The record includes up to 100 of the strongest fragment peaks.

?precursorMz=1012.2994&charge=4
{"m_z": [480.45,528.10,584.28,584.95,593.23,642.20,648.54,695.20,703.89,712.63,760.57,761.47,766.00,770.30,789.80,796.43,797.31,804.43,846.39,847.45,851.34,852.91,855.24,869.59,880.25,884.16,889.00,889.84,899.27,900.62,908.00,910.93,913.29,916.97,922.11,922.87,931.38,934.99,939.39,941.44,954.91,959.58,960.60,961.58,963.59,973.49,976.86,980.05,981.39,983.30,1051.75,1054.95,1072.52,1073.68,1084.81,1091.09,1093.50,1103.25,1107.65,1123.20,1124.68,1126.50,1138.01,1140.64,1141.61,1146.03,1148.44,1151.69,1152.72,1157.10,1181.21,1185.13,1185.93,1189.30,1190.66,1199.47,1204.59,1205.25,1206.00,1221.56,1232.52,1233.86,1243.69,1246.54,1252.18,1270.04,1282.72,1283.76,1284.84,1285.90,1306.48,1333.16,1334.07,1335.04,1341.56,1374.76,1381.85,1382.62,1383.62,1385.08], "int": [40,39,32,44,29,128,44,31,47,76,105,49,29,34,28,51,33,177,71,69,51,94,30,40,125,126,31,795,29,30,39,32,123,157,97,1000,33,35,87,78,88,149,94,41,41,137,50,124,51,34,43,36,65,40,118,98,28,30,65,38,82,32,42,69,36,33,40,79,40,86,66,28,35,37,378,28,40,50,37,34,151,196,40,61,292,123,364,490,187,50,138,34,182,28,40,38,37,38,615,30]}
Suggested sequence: DRGLRLTELLKQPQYSPLAVEEQVPLIYC[Carbamidomethyl]GVKGYL (99%)
PTMs: carbamidomethylation on C29; Formula: C184H297N47O53S; Precursor error: -0.6 ppm; Intensity explained: 16%; Bonds covered: 8 of 34; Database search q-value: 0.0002; From protein: ATP synthase subunit alpha, mitochondrial (atp1, P24487); Location: 447-481; Taxon: Schizosaccharomyces pombe
Annotation: y7 796.43, y8 959.58, y9 1072.52, y11 1282.72, y12 1381.85, b19 2+ 1091.09, b20 3+ 760.57, b32 3+ 1232.52, y21-H2O 2+ 1190.66, y7 13C 797.31, y8 13C 960.60, y9 13C 1073.68

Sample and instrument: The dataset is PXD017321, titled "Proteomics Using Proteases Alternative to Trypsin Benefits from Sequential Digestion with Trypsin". Organism of origin: Schizosaccharomyces pombe OY26. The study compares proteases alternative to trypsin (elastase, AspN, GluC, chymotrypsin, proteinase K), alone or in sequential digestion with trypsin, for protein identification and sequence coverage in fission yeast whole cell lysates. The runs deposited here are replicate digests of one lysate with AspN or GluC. Digestion protease: Asp-N. Acquired on LTQ Orbitrap Elite with CID. Fragments were measured at unit resolution, so match them within 0.5 m/z.